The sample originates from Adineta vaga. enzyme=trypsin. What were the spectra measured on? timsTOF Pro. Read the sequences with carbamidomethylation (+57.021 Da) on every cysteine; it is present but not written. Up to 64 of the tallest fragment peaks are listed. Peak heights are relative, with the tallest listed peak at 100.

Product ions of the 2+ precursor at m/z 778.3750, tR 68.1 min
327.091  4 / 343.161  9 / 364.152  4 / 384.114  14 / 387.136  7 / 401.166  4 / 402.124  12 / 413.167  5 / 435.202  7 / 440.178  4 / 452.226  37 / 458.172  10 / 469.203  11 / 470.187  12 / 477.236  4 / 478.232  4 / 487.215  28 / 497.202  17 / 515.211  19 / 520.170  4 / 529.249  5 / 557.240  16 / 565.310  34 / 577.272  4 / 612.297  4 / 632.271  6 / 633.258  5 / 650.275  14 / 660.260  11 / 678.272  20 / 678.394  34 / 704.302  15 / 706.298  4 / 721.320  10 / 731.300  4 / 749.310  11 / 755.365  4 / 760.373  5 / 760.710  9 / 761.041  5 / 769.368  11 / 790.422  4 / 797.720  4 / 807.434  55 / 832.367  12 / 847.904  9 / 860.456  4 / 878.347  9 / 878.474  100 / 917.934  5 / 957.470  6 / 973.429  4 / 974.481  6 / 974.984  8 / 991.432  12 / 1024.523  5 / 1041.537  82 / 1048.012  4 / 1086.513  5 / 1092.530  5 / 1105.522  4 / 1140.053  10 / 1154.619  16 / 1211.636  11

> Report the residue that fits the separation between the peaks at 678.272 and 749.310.
For a gap of 71.038, the match is alanine (A), with residue mass 71.037.

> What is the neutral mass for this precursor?
In daltons, 1554.735, from (m/z − 1.00728) × 2.

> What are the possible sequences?
- GDDGGLYAELIYNR	near certain, 99%

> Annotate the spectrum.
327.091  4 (b4-H2O) / 343.161  9 (int(DGGL)) / 364.152  4 (int(YAE)) / 384.114  14 (b5-H2O) / 387.136  7 (unassigned) / 401.166  4 (unassigned) / 402.124  12 (b5) / 413.167  5 (unassigned) / 435.202  7 (y3-NH3) / 440.178  4 (unassigned) / 452.226  37 (y3) / 458.172  10 (unassigned) / 469.203  11 (unassigned) / 470.187  12 (unassigned) / 477.236  4 (int(LYAE)) / 478.232  4 (unassigned) / 487.215  28 (a6) / 497.202  17 (b6-H2O) / 515.211  19 (b6) / 520.170  4 (unassigned) / 529.249  5 (unassigned) / 557.240  16 (unassigned) / 565.310  34 (y4) / 577.272  4 (unassigned) / 612.297  4 (unassigned) / 632.271  6 (unassigned) / 633.258  5 (unassigned) / 650.275  14 (a7) / 660.260  11 (b7-H2O) / 678.272  20 (b7) / 678.394  34 (y5) / 704.302  15 (unassigned) / 706.298  4 (unassigned) / 721.320  10 (unassigned) / 731.300  4 (b8-H2O) / 749.310  11 (b8) / 755.365  4 (unassigned) / 760.373  5 (unassigned) / 760.710  9 (unassigned) / 761.041  5 (unassigned) / 769.368  11 (precursor-H2O++) / 790.422  4 (unassigned) / 797.720  4 (unassigned) / 807.434  55 (y6) / 832.367  12 (unassigned) / 847.904  9 (unassigned) / 860.456  4 (y7-H2O) / 878.347  9 (b9) / 878.474  100 (y7) / 917.934  5 (unassigned) / 957.470  6 (unassigned) / 973.429  4 (b10-H2O) / 974.481  6 (unassigned) / 974.984  8 (unassigned) / 991.432  12 (b10) / 1024.523  5 (y8-NH3) / 1041.537  82 (y8) / 1048.012  4 (unassigned) / 1086.513  5 (b11-H2O) / 1092.530  5 (unassigned) / 1105.522  4 (unassigned) / 1140.053  10 (unassigned) / 1154.619  16 (y9) / 1211.636  11 (y10)

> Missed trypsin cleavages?
No missed sites.

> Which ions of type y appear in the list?
y3, y4, y5, y6, y7, y8, y9 and y10.